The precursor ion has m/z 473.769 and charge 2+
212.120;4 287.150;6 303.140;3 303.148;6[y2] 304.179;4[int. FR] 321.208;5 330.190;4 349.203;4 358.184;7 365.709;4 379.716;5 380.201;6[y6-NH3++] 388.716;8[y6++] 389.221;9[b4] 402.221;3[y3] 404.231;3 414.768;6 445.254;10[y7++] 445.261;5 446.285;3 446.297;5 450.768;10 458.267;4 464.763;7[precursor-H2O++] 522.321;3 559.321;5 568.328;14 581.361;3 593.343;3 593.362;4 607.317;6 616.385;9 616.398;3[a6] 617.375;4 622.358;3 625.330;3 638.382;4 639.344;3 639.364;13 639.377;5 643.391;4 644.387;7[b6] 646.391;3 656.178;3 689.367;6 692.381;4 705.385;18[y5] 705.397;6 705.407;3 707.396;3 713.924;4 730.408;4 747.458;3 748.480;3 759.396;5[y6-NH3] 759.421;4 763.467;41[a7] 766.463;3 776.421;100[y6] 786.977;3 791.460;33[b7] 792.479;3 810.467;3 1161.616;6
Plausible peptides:
1. GLAFRVFH (confidence 99%)
Modifications: none
Calculated monoisotopic mass: 945.5185 Da
Neutral mass: 945.523 Da
Order taken from the database: none

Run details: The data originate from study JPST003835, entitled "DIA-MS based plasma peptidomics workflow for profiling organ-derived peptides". Organism(s): Mus musculus. Sample details: material: liver; extract: endogenous peptide extract. Protease: none. Which instrument? timsTOF HT.